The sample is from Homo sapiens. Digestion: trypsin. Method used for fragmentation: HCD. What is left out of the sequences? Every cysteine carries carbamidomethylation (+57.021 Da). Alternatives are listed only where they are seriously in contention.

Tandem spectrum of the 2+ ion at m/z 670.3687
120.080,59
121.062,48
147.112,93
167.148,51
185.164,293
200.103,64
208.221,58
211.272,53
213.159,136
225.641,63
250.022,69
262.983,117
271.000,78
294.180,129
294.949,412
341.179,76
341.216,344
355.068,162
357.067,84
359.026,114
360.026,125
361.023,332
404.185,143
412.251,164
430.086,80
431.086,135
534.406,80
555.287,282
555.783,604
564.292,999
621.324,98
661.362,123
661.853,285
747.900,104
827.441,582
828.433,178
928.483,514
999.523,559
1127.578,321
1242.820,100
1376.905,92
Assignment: VIQATGGGAYKFK (firm)
Chemical formula: C62H98N16O17 | Calculated monoisotopic mass: 1338.7296 Da | Precursor mass error: -5.0 ppm | Intensity explained: 66% | Stretches of unproven order: V1-I2, G6-K11
Labelled peaks: 120.080 = imm F; 147.112 = y1; 185.164 = a2; 200.103 = int. QA; 213.159 = b2; 294.180 = y2; 341.216 = b3; 412.251 = b4; 555.287 = y11-H2O(2+); 555.783 = y11-NH3(2+); 564.292 = y11(2+); 661.362 = prec-H2O(2+); 661.853 = prec-NH3(2+); 827.441 = y8; 928.483 = y9; 999.523 = y10; 1127.578 = y11